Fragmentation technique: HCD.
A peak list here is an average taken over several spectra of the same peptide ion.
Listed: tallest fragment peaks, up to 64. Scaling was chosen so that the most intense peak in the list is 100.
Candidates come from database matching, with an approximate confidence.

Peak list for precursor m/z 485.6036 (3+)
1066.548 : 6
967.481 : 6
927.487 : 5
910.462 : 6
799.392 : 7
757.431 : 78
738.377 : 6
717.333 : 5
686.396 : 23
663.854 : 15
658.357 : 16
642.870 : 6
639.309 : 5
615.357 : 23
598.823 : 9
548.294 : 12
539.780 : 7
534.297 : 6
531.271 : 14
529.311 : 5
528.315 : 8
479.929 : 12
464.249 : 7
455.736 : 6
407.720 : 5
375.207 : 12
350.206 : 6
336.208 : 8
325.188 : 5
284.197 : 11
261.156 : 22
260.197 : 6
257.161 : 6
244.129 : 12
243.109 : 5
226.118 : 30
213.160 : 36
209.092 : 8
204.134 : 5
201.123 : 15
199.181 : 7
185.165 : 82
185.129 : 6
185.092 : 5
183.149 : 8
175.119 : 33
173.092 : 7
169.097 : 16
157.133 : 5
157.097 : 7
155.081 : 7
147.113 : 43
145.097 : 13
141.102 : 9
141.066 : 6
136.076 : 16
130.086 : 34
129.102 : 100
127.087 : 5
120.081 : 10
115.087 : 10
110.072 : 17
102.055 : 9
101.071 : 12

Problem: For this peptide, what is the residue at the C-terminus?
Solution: The residue is lysine (K).

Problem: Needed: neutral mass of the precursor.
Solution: It comes to 1453.789 Da, via (m/z − 1.00728) × 3.

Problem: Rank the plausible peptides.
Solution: {"KGDEDRILPAVNK": "99%"}

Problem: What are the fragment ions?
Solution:
102.055,E immonium
129.102,y1-H2O
130.086,y1-NH3
147.113,y1
169.097,b2-NH3
244.129,y2-NH3
261.156,y2
455.736,b8-NH3++
464.249,b8++
479.929,prec-NH3+++
528.315,y5
529.311,y5 M+1
539.780,b10-NH3++
548.294,b10++
663.854,y12++
910.462,b8-NH3
927.487,b8

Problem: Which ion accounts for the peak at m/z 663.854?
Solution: The ion at m/z 663.854 is y12++, corresponding to the last 12 residues (GDEDRILPAVNK), charge 2+.

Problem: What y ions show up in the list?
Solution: y1, y2, y5 and y12.

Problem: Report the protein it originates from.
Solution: DNA topoisomerase 1 (topA, P06612), residues 443 to 455.

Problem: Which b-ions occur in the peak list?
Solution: b8 and b10.